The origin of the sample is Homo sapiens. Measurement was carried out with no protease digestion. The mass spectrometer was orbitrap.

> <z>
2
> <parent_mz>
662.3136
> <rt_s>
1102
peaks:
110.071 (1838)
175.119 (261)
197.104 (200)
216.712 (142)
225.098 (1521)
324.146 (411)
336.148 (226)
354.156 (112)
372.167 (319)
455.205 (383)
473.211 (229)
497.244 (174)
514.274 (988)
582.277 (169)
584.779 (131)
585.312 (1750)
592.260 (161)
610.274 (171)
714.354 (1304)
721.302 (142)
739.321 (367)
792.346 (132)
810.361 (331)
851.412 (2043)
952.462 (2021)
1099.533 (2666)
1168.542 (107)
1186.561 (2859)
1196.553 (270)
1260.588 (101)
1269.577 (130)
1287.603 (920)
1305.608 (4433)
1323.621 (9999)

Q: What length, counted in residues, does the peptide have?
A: 11 residues.

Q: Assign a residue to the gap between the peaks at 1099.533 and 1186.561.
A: A difference of 87.028 is observed; it matches serine (S), residue mass 87.032.

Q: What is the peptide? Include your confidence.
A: HSFTHEAPNQR [very high]

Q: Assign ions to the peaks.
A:
- 175.119: y1
- 514.274: y4
- 585.312: y5
- 714.354: y6
- 851.412: y7
- 952.462: y8
- 1099.533: y9
- 1186.561: y10
- 225.098: b2
- 372.167: b3
- 473.211: b4
- 610.274: b5
- 739.321: b6
- 810.361: b7
- 497.244: y4-NH3
- 1168.542: y10-H2O
- 584.779: y10-H2O++
- 354.156: b3-H2O
- 455.205: b4-H2O
- 592.260: b5-H2O
- 721.302: b6-H2O
- 792.346: b7-H2O
- 197.104: a2
- 582.277: a5
- 1323.621: precursor
- 110.071: imm(H)